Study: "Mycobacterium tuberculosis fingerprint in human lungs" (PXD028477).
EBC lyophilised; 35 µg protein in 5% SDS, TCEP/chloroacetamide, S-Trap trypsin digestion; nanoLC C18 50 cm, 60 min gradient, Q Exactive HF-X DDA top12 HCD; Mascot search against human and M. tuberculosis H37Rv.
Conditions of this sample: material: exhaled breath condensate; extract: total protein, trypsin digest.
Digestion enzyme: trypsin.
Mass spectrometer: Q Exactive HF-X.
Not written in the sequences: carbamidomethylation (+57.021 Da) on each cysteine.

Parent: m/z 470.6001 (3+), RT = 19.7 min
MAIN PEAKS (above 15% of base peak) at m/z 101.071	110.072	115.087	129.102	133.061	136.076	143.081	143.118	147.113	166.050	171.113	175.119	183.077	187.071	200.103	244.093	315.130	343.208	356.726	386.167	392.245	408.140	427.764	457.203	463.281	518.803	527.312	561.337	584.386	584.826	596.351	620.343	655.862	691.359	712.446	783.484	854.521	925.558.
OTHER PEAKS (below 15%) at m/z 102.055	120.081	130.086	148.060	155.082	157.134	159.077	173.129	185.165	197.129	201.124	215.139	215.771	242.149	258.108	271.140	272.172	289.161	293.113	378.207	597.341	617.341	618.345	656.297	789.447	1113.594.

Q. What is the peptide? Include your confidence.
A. VAADQAAAGALKPAR
Reliability: near certain

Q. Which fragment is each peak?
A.
175.119  y1
343.208  y3
584.386  y5
712.446  y7
356.726  y7++
783.484  y8
392.245  y8++
854.521  y9
427.764  y9++
925.558  y10
463.281  y10++
527.312  y11++
584.826  y12++
620.343  y13++
655.862  y14++
171.113  b2
242.149  b3
618.345  b14++
518.803  y11-NH3++
143.118  a2
115.087  AA-CO internal
143.081  AA internal
159.077  AD-CO internal
187.071  AD internal
200.103  QA internal
244.093  DQ internal
258.108  AAD internal
271.140  QAA internal
315.130  ADQ internal
386.167  AADQ internal
101.071  imm(Q)

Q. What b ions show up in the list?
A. b2, b3 and b14.